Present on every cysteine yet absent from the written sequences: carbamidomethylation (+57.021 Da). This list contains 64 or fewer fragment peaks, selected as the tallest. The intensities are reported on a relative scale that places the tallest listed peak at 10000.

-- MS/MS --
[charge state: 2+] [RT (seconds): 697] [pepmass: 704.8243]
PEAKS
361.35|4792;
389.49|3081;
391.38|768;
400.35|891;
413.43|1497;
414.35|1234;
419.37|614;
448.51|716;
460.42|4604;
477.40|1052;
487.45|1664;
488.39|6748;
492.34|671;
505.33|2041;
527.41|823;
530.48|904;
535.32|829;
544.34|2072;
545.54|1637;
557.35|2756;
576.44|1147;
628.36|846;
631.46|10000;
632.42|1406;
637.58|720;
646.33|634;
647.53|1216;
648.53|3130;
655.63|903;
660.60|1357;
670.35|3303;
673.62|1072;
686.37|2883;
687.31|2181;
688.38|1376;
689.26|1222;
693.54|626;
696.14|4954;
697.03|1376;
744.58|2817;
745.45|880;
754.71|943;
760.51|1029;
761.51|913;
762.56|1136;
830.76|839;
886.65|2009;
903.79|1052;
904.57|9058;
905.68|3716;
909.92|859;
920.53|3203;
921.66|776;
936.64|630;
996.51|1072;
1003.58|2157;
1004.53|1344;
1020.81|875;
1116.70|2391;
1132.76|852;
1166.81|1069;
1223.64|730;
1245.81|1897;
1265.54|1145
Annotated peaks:
413.43,y3
544.34,y4
631.46,y5
744.58,y6
904.57,y7
1003.58,y8
1166.81,y9
1223.64,y10
505.33,b5
996.51,b9
527.41,y4-NH3
487.45,b5-H2O
488.39,b5-NH3
760.51,b7-H2O
1116.70,b10-NH3
477.40,a5
696.14,parent-H2O++
632.42,y5 M+1
745.45,y6 M+1
905.68,y7 M+1
1004.53,y8 M+1
Best match: QGGYVCLSMHEK (confident)
Mods: only the fixed ones; Precursor mass error: +4.6 ppm; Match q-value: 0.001; Observed mass: 1407.634 Da; Stretches of unproven order: Q1-G2, H10-K12

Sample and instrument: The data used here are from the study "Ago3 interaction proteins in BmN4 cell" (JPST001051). The analysed material came from Bombyx mori. Experimental condition: strain: BmN4; material: cell lysate; extract: anti-Ago3 immunoprecipitate. The proteins were cleaved with trypsin. The peptide ions were fragmented by CID; the mass spectrometer was LTQ Orbitrap Velos. Fragments were measured at unit resolution, so match them within 0.5 m/z.